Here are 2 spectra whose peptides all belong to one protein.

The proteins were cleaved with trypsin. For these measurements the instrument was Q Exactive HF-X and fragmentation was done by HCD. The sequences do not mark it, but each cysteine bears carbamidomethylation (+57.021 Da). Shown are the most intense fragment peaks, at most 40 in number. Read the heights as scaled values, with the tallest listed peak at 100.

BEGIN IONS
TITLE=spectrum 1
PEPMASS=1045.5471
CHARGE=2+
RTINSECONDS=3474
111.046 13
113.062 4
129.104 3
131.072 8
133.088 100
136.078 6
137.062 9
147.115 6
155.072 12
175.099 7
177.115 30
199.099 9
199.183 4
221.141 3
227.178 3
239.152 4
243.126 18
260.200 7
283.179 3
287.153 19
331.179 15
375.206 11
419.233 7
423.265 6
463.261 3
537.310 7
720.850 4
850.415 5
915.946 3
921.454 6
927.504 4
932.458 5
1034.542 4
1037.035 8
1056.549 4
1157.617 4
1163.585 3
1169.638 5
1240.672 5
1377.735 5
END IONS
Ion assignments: 147.115 is y1 +K, 260.200 is y2 +L, 423.265 is y3 +Y, 537.310 is y4 +N, 927.504 is y7 +NYL, 1056.549 is y8 +E, 1169.638 is y9 +L, 1240.672 is y10 +A, 1377.735 is y11 +H, 932.458 is y15++, 227.178 is b2 +IL, 850.415 is b7, 921.454 is b8 +A, 1034.542 is b9 +L, 1163.585 is b10 +E, 720.850 is b12++ +NY, 915.946 is b15++ +LNY, 129.104 is y1-H2O, 199.183 is a2, 1037.035 is precursor-NH3++, 136.078 is imm(Y)
Peptide: ILNNEEHALENYLNYLK
P(correct): 0.99
Could also be: none found

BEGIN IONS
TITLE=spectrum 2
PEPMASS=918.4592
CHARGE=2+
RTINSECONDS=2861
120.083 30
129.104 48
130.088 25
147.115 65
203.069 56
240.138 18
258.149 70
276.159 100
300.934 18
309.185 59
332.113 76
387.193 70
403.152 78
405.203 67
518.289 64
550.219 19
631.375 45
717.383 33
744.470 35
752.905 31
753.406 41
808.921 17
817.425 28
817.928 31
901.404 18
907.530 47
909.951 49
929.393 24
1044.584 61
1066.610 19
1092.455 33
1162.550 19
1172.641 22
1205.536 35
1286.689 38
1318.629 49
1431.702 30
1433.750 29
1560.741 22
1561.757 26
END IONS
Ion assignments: 147.115 is y1 +K, 276.159 is y2 +E, 405.203 is y3 +E, 518.289 is y4 +L, 631.375 is y5 +L, 744.470 is y6 +L, 907.530 is y7 +Y, 1044.584 is y8 +H, 1172.641 is y9 +Q, 1286.689 is y10 +N, 1433.750 is y11 +F, 717.383 is y11++, 752.905 is y12++ +A, 817.425 is y13++ +E, 203.069 is b2 +SD, 332.113 is b3 +E, 403.152 is b4 +A, 550.219 is b5 +F, 929.393 is b8 +NQH, 1092.455 is b9 +Y, 1205.536 is b10 +L, 1318.629 is b11 +L, 1431.702 is b12 +L, 1560.741 is b13 +E, 129.104 is y1-H2O, 130.088 is y1-NH3, 258.149 is y2-H2O, 387.193 is y3-H2O, 808.921 is y13-NH3++, 909.951 is precursor-NH3++, 120.083 is imm(F), 753.406 is y12++ 13C, 817.928 is y13++ 13C, 1561.757 is b13 13C
Peptide: SDEAFNQHYLLLEEK
P(correct): 0.99
Could also be: none found

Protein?
Oligopeptidase F (pepF, A0A5F0MEF8, Carnobacterium divergens).

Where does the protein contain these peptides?
SDEAFNQHYLLLEEK (27-41), ILNNEEHALENYLNYLK (542-558).

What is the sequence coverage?
Covered residues: 32/602 (5%).